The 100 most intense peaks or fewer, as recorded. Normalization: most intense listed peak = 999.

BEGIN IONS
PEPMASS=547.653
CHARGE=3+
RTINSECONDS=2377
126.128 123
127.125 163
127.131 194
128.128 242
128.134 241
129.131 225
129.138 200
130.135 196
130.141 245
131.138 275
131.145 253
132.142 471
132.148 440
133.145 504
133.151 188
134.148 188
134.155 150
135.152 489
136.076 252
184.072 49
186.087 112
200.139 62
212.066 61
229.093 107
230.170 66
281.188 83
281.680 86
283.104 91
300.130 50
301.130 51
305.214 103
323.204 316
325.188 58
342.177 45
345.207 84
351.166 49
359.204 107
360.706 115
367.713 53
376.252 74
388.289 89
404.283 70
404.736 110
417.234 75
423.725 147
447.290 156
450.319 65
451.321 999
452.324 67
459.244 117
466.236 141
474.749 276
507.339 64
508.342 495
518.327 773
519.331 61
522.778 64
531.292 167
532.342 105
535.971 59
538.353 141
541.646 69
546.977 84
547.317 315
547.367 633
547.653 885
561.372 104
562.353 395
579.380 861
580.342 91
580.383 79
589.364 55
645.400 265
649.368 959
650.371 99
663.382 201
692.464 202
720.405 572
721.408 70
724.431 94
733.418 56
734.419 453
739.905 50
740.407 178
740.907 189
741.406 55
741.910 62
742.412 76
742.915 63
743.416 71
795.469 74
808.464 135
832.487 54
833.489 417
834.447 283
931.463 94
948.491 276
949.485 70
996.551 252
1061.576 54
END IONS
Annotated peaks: 451.32 -> y1 +K(+304.21), 508.34 -> y2 +G, 645.40 -> y3 +H, 323.20 -> y3++, 808.46 -> y4 +Y, 404.74 -> y4++, 404.28 -> b1 +(+304.21)-V, 532.34 -> b3 +AG, 663.38 -> b4 +M, 734.42 -> b5 +A, 833.49 -> b6 +V, 996.55 -> b7 +Y, 541.65 -> p-H2O+++, 547.65 -> p+++, 136.08 -> imm(Y), 305.21 -> cleaved tag, 126.13 -> reporter ion, 127.13 -> reporter ion, 127.13 -> reporter ion, 128.13 -> reporter ion, 128.13 -> reporter ion, 129.13 -> reporter ion, 129.14 -> reporter ion, 130.14 -> reporter ion, 130.14 -> reporter ion, 131.14 -> reporter ion, 131.15 -> reporter ion, 132.14 -> reporter ion, 132.15 -> reporter ion, 133.15 -> reporter ion, 133.15 -> reporter ion, 134.15 -> reporter ion, 134.16 -> reporter ion, 135.15 -> reporter ion, 452.32 -> y1 isotope
Peptide call: (+304.21)-VAGMAVYHGK(+304.21) [confident, 99%]
Modified residues: a TMTpro tag on the N-terminus and a TMTpro tag on K10; Formula: C62[13C]14H123N15[15N]4O18S; Theoretical neutral mass: 1639.9365 Da; Intensity explained: 50%; Cleavages seen: 8 of 9; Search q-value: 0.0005; Protein match: E3 ubiquitin-protein ligase NEDD4 (Nedd4, P46935); Protein positions: 628-637; Taxon: Mus musculus; Neutral mass: 1639.937 Da
Likely also present: (+304.21)-AAAMANNLQK(+304.21)/3 at m/z 547.32, with 447.29 -> b2, 518.33 -> b3, 579.38 -> y2, 649.37 -> b4, 692.46 -> y3, 720.41 -> b5, 834.45 -> b6, 948.49 -> b7, 1061.58 -> b8

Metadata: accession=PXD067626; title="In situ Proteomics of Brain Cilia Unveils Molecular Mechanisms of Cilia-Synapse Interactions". The sample was obtained from Mus musculus. Sample details: extract: streptavidin-enriched biotinylated proteins; fraction: fraction 9. Enzymatic digestion was performed using trypsin. The spectra were recorded with HCD fragmentation.